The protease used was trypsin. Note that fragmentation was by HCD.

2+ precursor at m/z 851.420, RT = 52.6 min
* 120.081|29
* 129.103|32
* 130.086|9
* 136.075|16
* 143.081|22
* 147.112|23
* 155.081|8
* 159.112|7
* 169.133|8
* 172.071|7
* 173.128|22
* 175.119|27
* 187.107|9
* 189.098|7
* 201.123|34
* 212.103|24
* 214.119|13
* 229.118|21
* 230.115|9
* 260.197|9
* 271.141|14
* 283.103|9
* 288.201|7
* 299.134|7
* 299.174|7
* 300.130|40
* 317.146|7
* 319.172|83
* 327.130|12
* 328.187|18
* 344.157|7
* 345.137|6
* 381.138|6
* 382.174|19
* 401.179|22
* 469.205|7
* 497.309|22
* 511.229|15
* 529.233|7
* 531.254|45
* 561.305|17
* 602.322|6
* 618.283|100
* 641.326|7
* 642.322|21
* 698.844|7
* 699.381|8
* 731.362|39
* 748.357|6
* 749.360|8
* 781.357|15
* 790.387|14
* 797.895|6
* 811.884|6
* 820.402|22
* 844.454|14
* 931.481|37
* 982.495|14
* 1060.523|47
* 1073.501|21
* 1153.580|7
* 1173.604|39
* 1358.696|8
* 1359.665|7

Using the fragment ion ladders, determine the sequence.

The precursor is at m/z 851.420, its charge is 2+, and its neutral mass is 1700.825 Da.

The y ladder begins at 19.018 (water plus a proton) and is read from the C-terminus:
y1 175.119: +156.101 = R
y3 319.172: +144.053 = perhaps G + S (order unknown)
y5 531.254: +212.082 = perhaps D + P (order unknown)
y6 618.283: +87.029 = S
y7 731.362: +113.079 = L/I
y8 844.454: +113.092 = L/I
y9 931.481: +87.027 = S
y10 1060.523: +129.042 = E
y11 1173.604: +113.081 = L/I
y13 1358.696: +185.092 = perhaps A + N, or G + Q (order unknown)
From the end of the y ladder to the whole peptide (MH+): 343.14 = an unassigned stretch

Reading from the N-terminal end, the b series starts at a proton (1.007):
b2 230.115: +229.108 = perhaps Q + T (order unknown)
b3 344.157: +114.042 = N
b4 401.179: +57.022 = G
b5 529.233: +128.054 = Q
b6 642.322: +113.089 = L/I

That gives [229.108]NGQLESLLS[212.082][144.053]R; these steps do not settle the rest. L stands for leucine or isoleucine, which have the same mass.

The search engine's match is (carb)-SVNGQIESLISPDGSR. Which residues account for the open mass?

(carb)-SV accounts for the 229.108 gap (calc. 229.106).
PD accounts for the 212.082 gap (calc. 212.080).
GS accounts for the 144.053 gap (calc. 144.053).
Total: 1700.833 Da calculated, 1700.825 Da from the precursor.

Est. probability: 99%
Annotation: 172.071 is internal-NG, 173.128 is internal-SL-28, 175.119 is y(1), 201.123 is internal-SL, 212.103 is b(2)-18, 214.119 is internal-VN, 230.115 is b(2), 271.141 is internal-VNG, 299.174 is internal-GQI, 300.130 is internal-NGQ, 319.172 is y(3), 327.130 is b(3)-17, 344.157 is b(3), 401.179 is b(4), 511.229 is b(5)-18, 529.233 is b(5), 531.254 is y(5), 618.283 is y(6), 642.322 is b(6), 731.362 is y(7), 844.454 is y(8), 931.481 is y(9), 1060.523 is y(10), 1153.580 is b(11)-18, 1173.604 is y(11), 1358.696 is y(13)